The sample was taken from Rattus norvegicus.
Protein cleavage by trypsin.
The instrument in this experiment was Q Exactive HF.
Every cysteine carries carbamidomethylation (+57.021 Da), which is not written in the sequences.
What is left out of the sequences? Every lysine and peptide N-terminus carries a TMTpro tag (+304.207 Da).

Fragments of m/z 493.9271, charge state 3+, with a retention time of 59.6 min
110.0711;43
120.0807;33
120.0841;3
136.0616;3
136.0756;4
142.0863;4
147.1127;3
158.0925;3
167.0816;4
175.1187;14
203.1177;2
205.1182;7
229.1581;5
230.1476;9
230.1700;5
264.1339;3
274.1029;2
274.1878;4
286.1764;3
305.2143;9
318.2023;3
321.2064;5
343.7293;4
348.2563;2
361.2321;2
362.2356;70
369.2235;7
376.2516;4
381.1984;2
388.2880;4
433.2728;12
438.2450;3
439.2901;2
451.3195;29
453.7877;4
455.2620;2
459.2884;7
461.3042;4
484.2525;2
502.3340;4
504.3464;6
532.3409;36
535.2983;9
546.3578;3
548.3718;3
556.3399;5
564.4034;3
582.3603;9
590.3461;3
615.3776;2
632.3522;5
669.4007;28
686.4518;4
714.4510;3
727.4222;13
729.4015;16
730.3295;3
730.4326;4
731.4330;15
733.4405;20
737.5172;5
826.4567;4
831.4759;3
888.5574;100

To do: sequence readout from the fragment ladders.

The neutral mass is 1478.759 Da for the 3+ precursor at m/z 493.9271.

y series, C-terminal residue first, counted from water plus a proton (19.018):
y1 175.1187: +156.1009 = R
y3 369.2235: +194.1048 = a mass that would fit P + P
y? 730.3295: +361.1060 = a stretch of undetermined residues
MH+ exceeds the last y ion by 749.44, corresponding to a stretch of undetermined residues

b ladder from the N-terminus, baseline proton = 1.007:
b1 362.2356: +361.2283 = G with the terminal +304.21
b2 459.2884: +97.0528 = P
b3 556.3399: +97.0515 = P

From b 556.3399, y 730.3295 and the neutral mass: 194.10 = a mass that would fit P + P

Combined: GPP[194.10 Da][361.1060 Da][194.1048 Da]R. These steps give only the mass of each gap.

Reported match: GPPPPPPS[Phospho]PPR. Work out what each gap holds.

194.10 = PP (calculated 194.106)
361.1060 = PPS[Phospho] (calculated 361.104)
194.1048 = PP (calculated 194.106)
The peptide's calculated mass is 1478.761 Da.

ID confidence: 99%
Explained peaks: y1 (175.1187), y3 (369.2235), y6 (730.3295), b1 (362.2356), b2 (459.2884), b3 (556.3399), y1-NH3 (158.0925), y4-H3PO4 (438.2450), y5-H3PO4 (535.2983), y6-H3PO4 (632.3522), y7-H3PO4 (729.4015), y8-H3PO4 (826.4567), tag ion (305.2143)